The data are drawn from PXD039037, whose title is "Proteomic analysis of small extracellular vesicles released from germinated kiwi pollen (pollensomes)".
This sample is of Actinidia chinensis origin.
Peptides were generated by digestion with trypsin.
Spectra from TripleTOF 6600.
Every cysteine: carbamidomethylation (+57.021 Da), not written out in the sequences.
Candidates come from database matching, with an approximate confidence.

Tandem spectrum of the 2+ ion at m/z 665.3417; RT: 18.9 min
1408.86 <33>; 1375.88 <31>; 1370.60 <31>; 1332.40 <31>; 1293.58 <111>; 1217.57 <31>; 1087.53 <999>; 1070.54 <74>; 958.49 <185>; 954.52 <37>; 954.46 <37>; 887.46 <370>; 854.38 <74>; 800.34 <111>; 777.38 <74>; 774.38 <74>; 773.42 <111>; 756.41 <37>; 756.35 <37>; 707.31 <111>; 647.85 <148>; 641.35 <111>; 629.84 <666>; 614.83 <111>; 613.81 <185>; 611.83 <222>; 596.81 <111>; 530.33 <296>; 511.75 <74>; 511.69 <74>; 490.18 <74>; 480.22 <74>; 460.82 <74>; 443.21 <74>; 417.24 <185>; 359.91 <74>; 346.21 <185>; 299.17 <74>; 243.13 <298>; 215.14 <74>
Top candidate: LEEANNELAAQK
ID confidence: 90%
Other candidates: -
Modifications: none
Elemental formula: C55H92N16O22
Calculated mass: 1328.6572 Da
Intensity explained: 52%
Bonds covered: 7 of 11
Protein match: Protein WEAK CHLOROPLAST MOVEMENT UNDER BLUE LIGHT 1 like (CEY00_Acc23735, A0A2R6Q035)
Organism: Actinidia chinensis
Fragment annotation:
215.14	a2
243.13	b2
346.21	y3
417.24	y4
443.21	b4
530.33	y5
641.35	y6-H2O
773.42	y7
800.34	b7
887.46	y8
958.49	y9
1087.53	y10